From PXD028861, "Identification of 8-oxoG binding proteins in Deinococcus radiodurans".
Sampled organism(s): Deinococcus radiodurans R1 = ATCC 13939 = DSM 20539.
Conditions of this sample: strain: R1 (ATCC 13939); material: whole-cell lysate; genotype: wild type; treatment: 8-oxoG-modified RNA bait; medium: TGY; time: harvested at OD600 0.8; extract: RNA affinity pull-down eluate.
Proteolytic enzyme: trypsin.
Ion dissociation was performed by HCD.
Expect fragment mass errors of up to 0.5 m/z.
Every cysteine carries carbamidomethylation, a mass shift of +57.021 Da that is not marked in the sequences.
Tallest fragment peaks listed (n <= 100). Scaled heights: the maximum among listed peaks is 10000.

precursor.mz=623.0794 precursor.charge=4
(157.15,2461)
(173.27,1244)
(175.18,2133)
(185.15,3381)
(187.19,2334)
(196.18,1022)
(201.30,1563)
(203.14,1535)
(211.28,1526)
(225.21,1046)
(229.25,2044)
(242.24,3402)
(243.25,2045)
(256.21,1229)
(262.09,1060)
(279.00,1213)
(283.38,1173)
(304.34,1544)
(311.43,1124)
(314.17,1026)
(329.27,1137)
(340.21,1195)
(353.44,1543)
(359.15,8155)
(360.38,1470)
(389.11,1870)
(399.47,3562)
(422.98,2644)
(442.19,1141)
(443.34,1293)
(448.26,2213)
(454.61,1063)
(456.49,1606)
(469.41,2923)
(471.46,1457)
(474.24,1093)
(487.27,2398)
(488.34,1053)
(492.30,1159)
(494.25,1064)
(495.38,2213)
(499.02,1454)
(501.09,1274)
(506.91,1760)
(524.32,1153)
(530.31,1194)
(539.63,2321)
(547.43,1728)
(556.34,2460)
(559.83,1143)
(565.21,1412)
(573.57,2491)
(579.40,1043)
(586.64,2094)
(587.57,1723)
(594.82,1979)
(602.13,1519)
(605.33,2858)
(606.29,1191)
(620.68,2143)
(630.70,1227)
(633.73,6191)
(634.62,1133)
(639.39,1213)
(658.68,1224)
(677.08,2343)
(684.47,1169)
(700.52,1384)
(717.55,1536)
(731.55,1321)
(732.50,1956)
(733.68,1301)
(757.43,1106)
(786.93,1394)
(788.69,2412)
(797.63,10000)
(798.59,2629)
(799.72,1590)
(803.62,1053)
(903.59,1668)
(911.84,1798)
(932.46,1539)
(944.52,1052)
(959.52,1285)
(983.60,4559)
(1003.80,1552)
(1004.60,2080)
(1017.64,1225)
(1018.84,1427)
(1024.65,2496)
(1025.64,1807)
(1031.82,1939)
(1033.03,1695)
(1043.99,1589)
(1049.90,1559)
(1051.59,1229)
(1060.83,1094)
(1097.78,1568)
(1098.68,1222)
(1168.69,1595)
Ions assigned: 175.18 -> y1, 242.24 -> b2, 262.09 -> y2, 359.15 -> y3, 399.47 -> b7 2+ or y7 2+, 456.49 -> b8 2+, 487.27 -> y4, 488.34 -> y4 iso1, 586.64 -> y5, 633.73 -> y12 2+, 677.08 -> y13 2+, 700.52 -> y6, 797.63 -> y7, 798.59 -> y7 iso1, 983.60 -> y9, 1024.65 -> b9, 1025.64 -> b9 iso1, 1097.78 -> y10, 1098.68 -> y10 iso1, 1168.69 -> y11
Call: IQM[+15.9949]LASHNLLSPANGEPNVKPSR (confident)
Modifications: oxidation on M3
Chemical formula: C106H177N33O34S
Theoretical neutral mass: 2488.2856 Da
Error: +1.1 ppm
Explained intensity: 33%
Bond coverage: 15 of 22
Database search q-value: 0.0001
Source protein: DNA-directed RNA polymerase subunit beta' (rpoC, Q9RVW0)
Position in protein: 778-800